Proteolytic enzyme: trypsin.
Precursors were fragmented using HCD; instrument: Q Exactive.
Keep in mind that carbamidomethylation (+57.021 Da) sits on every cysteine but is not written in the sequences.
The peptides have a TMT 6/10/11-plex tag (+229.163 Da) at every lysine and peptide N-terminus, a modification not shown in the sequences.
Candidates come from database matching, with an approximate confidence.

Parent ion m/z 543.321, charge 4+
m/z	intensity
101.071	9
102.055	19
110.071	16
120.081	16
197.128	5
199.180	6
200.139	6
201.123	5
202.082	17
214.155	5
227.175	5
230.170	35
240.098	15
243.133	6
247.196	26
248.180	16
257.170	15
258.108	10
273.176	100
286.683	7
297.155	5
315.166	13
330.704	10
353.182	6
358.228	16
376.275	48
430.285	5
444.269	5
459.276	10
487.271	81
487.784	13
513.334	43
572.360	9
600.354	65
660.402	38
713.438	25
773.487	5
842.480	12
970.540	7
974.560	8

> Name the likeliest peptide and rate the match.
{"QEIIEQLLSNIFHK": "confident, 99%"}

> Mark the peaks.
mz,ion
101.071,imm(Q)
102.055,imm(E)
110.071,imm(H)
120.081,imm(F)
199.180,II-CO internal
201.123,LS internal
202.082,SN internal
227.175,II internal
230.170,tag ion
240.098,EQ-H2O internal
243.133,EI internal
257.170,y2++
258.108,EQ internal
297.155,LSN-H2O internal
315.166,LSN internal
330.704,y3++
358.228,b1
376.275,y1
444.269,y5++
459.276,a2
487.271,b2
487.784,y6++
513.334,y2
572.360,a3
600.354,b3
660.402,y3
713.438,b4
773.487,y4
842.480,b5
970.540,b6
974.560,y6

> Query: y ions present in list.
y1, y2, y3, y4, y5 and y6.

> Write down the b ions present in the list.
b1, b2, b3, b4, b5 and b6.

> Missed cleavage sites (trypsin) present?
No missed cleavages.